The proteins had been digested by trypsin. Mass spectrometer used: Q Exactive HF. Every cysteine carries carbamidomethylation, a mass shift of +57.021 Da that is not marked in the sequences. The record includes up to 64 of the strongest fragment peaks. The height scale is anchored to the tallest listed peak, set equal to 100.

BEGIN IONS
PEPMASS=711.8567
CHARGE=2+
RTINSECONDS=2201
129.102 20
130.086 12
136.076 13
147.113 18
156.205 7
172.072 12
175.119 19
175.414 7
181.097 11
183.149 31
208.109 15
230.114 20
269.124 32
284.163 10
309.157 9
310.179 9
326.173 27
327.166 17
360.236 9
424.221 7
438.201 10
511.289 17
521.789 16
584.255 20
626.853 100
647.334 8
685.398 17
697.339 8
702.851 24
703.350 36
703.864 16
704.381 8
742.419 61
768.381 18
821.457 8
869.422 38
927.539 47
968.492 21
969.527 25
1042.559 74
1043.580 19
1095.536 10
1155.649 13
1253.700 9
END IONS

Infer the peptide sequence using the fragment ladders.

With m/z 711.8567 and charge 2+, the precursor has a neutral mass of 1421.699 Da.

y ions read from the C-terminal end; the starting point is water plus a proton (19.018):
y1 147.113: +128.095 = K
y2 310.179: +163.066 = Y
y3 424.221: +114.042 = N
y4 584.255: +160.034 = C(+57.02)
y5 697.339: +113.084 = L/I
y6 768.381: +71.042 = A
y7 869.422: +101.041 = T
y8 968.492: +99.070 = V
Going from the last y ion to the whole peptide (MH+): 454.21 = unidentified residues

The steps fix [454.21 Da]VTALCNYK, where a mass stands for residues that they leave open. L is written for L/I.

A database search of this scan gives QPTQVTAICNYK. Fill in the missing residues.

Gap 454.21 -> QPTQ (454.218)
Peptide mass: 1421.697 Da (calculated).

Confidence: near certain, 99%
Identified fragments:
m/z 147.113: y1 +K
m/z 310.179: y2 +Y
m/z 424.221: y3 +N
m/z 584.255: y4 +C
m/z 697.339: y5 +I
m/z 768.381: y6 +A
m/z 869.422: y7 +T
m/z 968.492: y8 +V
m/z 327.166: b3 +QPT
m/z 129.102: y1-H2O
m/z 130.086: y1-NH3
m/z 208.109: b2-H2O
m/z 309.157: b3-H2O
m/z 438.201: b4-NH3
m/z 821.457: b8-H2O
m/z 1095.536: b10-H2O
m/z 702.851: precursor-H2O++
m/z 703.350: precursor-NH3++
m/z 136.076: imm Y